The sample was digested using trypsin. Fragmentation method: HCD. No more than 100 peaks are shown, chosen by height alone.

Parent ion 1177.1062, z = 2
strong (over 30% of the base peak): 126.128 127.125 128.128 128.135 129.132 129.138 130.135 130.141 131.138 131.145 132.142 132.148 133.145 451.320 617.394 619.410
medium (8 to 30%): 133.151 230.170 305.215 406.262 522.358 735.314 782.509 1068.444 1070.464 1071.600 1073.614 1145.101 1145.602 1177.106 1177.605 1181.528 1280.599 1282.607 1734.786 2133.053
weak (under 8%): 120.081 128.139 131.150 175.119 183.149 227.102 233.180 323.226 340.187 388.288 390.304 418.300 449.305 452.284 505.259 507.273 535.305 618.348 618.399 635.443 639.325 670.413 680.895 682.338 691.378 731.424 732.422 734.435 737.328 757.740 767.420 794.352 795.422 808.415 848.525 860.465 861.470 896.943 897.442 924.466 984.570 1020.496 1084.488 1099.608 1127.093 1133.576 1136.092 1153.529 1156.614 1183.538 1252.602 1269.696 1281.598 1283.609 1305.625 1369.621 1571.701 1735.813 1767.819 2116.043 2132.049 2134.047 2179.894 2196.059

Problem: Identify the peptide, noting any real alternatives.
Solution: [+304.2071]-TEM[+15.9949]LEC[+57.0215]LGDSDFLAK[+304.2071]
ID confidence: 0.99

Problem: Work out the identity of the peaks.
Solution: 451.32 (y1+), 522.36 (y2+), 635.44 (y3+), 782.51 (y4+), 984.57 (y6+), 1099.61 (y7+), 1156.61 (y8+), 1269.70 (y9+), 406.26 (b1+), 535.31 (b2+), 682.34 (b3+), 795.42 (b4+), 924.47 (b5+), 1084.49 (b6+), 1369.62 (b9+), 1571.70 (b11+), 731.42 (b4-CH4SO+), 860.47 (b5-CH4SO+), 1020.50 (b6-CH4SO+), 1133.58 (b7-CH4SO+), 1305.63 (b9-CH4SO+), 1145.10 (p-CH4SO++), 1177.11 (p++), 120.08 (imm(F)), 305.22 (whole tag), 126.13 (reporter ion), 127.13 (reporter ion), 128.13 (reporter ion), 128.14 (reporter ion), 128.14 (reporter ion), 129.13 (reporter ion), 129.14 (reporter ion), 130.14 (reporter ion), 130.14 (reporter ion), 131.14 (reporter ion), 131.15 (reporter ion), 131.15 (reporter ion), 132.14 (reporter ion), 132.15 (reporter ion), 133.15 (reporter ion), 133.15 (reporter ion), 732.42 (b4-CH4SO+ isotope), 861.47 (b5-CH4SO+ isotope), 1145.60 (p-CH4SO++ isotope), 1177.61 (p++ isotope)